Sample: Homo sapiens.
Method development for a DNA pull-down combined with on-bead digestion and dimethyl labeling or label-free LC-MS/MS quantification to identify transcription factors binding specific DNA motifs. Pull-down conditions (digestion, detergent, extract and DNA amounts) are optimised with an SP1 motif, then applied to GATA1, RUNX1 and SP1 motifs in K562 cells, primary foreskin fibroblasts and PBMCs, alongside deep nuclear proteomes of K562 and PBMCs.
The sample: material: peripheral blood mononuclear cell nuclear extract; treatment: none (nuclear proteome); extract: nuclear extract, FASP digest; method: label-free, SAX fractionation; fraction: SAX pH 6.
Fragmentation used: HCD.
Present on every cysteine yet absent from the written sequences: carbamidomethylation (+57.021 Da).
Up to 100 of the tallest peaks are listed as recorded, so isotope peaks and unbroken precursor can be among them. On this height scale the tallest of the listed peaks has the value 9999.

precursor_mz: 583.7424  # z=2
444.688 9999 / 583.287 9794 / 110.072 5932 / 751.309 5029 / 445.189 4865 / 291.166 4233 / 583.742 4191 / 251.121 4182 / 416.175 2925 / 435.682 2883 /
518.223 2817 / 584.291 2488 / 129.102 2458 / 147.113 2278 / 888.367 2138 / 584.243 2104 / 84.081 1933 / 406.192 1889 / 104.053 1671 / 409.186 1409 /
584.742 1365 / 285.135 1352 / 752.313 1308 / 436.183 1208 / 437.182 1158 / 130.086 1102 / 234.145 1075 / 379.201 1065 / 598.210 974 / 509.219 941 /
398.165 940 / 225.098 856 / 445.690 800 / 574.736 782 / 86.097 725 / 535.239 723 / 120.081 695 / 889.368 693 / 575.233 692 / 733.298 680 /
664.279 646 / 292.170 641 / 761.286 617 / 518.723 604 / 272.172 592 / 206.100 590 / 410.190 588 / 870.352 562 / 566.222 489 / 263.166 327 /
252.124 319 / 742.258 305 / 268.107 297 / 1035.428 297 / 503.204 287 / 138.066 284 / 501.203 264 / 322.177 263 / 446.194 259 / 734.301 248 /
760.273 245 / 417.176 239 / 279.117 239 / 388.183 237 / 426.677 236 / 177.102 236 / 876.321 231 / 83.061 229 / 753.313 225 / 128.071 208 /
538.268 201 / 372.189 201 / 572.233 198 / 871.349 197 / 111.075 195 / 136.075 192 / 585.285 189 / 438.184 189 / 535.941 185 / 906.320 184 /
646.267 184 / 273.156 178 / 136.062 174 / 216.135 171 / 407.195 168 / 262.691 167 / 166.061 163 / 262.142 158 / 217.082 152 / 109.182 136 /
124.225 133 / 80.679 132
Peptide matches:
* MFHSEEN[Deamidated]GSK | confident, 99%
PTMs: deamidation on N7; Calculated monoisotopic mass: 1165.4710 Da; Mass error: -0.6 ppm; Share of listed intensity explained: 77%; Bonds covered: 9 of 9; Species: Homo sapiens; Observed mass: 1165.470 Da; Residues whose order the peaks leave open: none
Fragment ions:
* 147.113 = y1 +K
* 234.145 = y2 +S
* 291.166 = y3 +G
* 406.192 = y4 +N[Deamidated]
* 535.239 = y5 +E
* 664.279 = y6 +E
* 751.309 = y7 +S
* 888.367 = y8 +H
* 444.688 = y8 2+
* 1035.428 = y9 +F
* 518.223 = y9 2+
* 279.117 = b2 +MF
* 416.175 = b3 +H
* 503.204 = b4 +S
* 761.286 = b6 +EE
* 876.321 = b7 +N[Deamidated]
* 129.102 = y1-H2O
* 130.086 = y1-NH3
* 216.135 = y2-H2O
* 273.156 = y3-H2O
* 646.267 = y6-H2O
* 733.298 = y7-H2O
* 870.352 = y8-H2O
* 435.682 = y8-H2O 2+
* 509.219 = y9-H2O 2+
* 398.165 = b3-H2O
* 251.121 = a2
* 388.183 = a3
* 574.736 = p-H2O 2+
* 583.742 = p 2+
* 217.082 = internal-SE
* 225.098 = internal-HS
* 285.135 = internal-FH
* 84.081 = imm K-NH3
* 104.053 = imm M
* 110.072 = imm H
* 120.081 = imm F
* 111.075 = imm H M+1
* 252.124 = a2 M+1
* 292.170 = y3 M+1
* 407.195 = y4 M+1
* 417.176 = b3 M+1
* 436.183 = y8-H2O 2+ M+1
* 445.189 = y8 2+ M+1
* 445.690 = y8 2+ M+2
* 446.194 = y8 2+ M+3
* 518.723 = y9 2+ M+1
* 575.233 = p-H2O 2+ M+1
* 584.243 = p 2+ M+1
* 584.742 = p 2+ M+2
* 734.301 = y7-H2O M+1
* 752.313 = y7 M+1
* 753.313 = y7 M+2
* 871.349 = y8-H2O M+1
* 889.368 = y8 M+1